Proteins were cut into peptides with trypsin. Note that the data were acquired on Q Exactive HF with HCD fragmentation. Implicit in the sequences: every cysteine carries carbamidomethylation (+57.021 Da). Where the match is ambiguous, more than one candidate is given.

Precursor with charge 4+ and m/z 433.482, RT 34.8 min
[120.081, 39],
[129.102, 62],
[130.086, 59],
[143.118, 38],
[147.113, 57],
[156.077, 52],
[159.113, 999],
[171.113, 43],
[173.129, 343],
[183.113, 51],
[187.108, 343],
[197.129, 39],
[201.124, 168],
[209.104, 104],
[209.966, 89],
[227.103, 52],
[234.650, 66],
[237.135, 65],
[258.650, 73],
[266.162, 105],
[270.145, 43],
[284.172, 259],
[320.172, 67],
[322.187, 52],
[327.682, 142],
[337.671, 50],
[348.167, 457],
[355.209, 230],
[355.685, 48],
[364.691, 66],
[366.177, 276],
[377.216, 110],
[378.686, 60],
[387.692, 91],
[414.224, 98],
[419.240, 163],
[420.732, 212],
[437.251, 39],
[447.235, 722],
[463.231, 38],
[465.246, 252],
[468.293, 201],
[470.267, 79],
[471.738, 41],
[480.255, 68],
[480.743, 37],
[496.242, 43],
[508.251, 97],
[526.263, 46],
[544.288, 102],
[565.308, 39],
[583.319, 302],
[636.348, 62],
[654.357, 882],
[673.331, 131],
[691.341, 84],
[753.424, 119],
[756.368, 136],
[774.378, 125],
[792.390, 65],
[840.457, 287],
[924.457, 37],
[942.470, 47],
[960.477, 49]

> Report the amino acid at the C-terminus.
Lysine [K].

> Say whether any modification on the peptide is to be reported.
Modifications to report: none.

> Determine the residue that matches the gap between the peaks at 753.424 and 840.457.
The step is 87.033; serine (S) has residue mass 87.032 and matches it.

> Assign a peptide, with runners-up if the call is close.
EVHVPETVSVADLAHK 0.99

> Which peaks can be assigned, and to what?
129.102 y1-H2O+, 130.086 y1-NH3+, 143.118 internal VA-CO, 147.113 y1+, 159.113 internal VS-CO, 171.113 internal VA, 187.108 internal VS, 197.129 internal VP, 201.124 a2+, 209.104 internal AH, 227.103 internal PE, 234.650 y4++, 237.135 internal VH, 266.162 y2-H2O+, 284.172 y2+, 322.187 internal LAH, 327.682 y6++, 348.167 b3-H2O+, 355.209 y3+, 366.177 b3+, 377.216 y7++, 387.692 b7-H2O++, 420.732 y8++, 437.251 a4+, 447.235 b4-H2O+, 463.231 internal HVPE, 465.246 b4+, 468.293 y4+, 470.267 y9++, 480.743 b9-H2O++, 544.288 b5-H2O+, 565.308 y5-H2O+, 583.319 y5+, 636.348 y6-H2O+, 654.357 y6+, 673.331 b6-H2O+, 691.341 b6+, 753.424 y7+, 774.378 b7-H2O+, 792.390 b7+, 840.457 y8+, 960.477 b9-H2O+

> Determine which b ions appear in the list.
b3, b4, b6 and b7.

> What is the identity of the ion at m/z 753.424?
At m/z 753.424: y7+, corresponding to the last 7 residues (VADLAHK), charge 1+.

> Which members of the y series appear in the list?
y1, y2, y3, y4, y5, y6, y7, y8 and y9.